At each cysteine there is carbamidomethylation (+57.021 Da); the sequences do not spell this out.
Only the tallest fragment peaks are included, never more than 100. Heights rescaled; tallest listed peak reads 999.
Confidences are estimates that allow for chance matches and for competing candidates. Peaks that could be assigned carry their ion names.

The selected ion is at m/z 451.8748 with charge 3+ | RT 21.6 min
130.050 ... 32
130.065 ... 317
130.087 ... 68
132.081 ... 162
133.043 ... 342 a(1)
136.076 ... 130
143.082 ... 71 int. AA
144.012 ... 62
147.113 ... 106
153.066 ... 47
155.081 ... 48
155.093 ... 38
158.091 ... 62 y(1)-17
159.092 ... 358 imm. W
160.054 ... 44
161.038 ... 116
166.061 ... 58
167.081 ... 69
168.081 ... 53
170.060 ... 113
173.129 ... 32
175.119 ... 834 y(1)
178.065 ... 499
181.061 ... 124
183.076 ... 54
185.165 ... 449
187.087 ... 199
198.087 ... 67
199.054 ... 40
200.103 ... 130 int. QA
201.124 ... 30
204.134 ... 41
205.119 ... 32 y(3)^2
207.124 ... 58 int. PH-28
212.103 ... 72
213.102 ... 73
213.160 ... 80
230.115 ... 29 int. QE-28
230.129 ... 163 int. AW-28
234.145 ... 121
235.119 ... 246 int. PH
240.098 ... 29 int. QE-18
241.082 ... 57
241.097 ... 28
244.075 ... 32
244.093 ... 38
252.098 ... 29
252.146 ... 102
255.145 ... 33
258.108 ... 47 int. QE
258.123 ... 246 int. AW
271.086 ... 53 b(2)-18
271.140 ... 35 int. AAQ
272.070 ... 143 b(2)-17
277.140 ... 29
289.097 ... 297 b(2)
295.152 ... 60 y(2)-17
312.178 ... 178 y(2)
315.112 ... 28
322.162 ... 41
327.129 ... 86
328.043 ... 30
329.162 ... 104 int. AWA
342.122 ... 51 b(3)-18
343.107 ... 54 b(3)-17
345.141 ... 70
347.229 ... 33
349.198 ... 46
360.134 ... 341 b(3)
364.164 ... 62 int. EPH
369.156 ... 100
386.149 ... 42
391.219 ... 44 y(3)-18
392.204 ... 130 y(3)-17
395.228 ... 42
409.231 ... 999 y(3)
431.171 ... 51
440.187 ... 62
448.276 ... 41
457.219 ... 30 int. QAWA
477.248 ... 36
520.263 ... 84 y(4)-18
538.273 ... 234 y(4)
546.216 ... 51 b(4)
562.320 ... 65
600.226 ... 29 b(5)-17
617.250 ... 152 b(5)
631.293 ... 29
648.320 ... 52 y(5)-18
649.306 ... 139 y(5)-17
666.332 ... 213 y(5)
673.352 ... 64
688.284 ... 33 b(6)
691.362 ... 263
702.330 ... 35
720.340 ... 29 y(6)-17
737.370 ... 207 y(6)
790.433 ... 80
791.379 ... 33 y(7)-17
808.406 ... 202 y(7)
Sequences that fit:
1. CQAWAAQEPHR - near certain
Mods: only the fixed ones | Precursor error: -1.4 ppm | Cleavages seen: 9 of 10 | Taxon: Equus caballus

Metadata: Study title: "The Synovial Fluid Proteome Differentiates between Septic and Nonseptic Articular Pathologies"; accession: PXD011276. The biological material was derived from Equus caballus. Sample details: material: synovial fluid; health: healthy; collection: post mortem, abattoir; extract: ProteoMiner low-abundance protein enrichment, on-bead tryptic digest. Enzyme: trypsin. Measurements were performed with Q Exactive as the instrument.